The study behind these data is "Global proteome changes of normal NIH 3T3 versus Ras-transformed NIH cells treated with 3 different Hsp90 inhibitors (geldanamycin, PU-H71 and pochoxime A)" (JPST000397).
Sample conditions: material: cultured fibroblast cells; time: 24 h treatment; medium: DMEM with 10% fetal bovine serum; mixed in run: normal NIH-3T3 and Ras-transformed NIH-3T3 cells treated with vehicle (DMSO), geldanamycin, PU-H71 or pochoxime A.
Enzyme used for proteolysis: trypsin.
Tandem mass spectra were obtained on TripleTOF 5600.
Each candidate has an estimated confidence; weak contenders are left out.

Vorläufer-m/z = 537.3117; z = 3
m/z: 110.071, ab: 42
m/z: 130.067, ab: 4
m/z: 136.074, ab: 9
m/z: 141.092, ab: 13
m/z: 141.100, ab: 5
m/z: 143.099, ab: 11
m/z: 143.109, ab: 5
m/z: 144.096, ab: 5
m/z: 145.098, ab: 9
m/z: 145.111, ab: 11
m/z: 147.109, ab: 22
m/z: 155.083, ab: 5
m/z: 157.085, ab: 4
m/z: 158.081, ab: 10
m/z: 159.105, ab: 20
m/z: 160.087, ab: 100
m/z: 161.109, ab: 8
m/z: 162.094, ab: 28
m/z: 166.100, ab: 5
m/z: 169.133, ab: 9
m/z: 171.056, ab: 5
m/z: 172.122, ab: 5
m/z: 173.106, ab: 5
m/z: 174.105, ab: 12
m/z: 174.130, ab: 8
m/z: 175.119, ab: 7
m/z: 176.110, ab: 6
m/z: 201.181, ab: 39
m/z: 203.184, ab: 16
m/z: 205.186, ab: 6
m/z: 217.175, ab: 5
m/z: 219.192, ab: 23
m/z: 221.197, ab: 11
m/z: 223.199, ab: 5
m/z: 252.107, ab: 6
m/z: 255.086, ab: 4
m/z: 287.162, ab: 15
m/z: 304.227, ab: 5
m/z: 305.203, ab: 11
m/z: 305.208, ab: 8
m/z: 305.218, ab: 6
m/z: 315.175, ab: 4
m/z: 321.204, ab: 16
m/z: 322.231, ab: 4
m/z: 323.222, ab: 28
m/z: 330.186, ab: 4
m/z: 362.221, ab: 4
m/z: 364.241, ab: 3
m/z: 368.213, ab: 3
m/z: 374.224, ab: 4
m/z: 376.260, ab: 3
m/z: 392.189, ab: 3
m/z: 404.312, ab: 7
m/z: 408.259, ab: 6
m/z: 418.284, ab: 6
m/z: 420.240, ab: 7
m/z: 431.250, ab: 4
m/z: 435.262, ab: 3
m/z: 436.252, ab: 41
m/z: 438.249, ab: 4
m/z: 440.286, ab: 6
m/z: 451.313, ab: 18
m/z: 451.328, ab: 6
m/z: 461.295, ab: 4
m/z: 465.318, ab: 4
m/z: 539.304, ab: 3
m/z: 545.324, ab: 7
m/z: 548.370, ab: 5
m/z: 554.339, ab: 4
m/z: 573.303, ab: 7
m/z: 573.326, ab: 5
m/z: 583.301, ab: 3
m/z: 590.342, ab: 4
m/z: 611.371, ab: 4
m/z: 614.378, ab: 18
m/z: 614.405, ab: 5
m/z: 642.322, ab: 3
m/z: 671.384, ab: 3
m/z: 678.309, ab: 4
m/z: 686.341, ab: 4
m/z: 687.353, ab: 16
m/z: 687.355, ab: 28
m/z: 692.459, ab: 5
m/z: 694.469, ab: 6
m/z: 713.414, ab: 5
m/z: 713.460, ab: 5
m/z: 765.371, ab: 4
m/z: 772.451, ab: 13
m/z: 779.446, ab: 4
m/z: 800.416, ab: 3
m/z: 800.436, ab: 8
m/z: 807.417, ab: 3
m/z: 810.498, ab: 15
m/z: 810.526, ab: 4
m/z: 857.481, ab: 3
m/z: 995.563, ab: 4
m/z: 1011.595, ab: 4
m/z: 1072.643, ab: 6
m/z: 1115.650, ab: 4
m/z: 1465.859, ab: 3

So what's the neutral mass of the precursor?
That works out to 1608.913 Da: (m/z − 1.00728) × 3.

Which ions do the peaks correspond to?
Imm-H = 110.071, Imm-Y = 136.074, b2++ = 287.162, a1 = 408.259, b1 = 436.252, y1 = 451.313, a2 = 545.324, b2 = 573.303, y2 = 614.378, b3 = 687.355, y3 = 713.460, b4 = 800.436, y4 = 810.498

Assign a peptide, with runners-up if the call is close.
(itraq8)-MHNIPVYK(itraq8) (prob. 99%)

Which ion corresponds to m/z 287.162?
Ion: b2++. m/z: 287.162. Corresponds to the first 2 residues (MH), charge 2+.

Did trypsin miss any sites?
No.

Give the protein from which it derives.
Large ribosomal subunit protein mL49 (Mrpl49, Q9CQ40), residues 91 to 98.

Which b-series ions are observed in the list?
b1, b2, b3 and b4.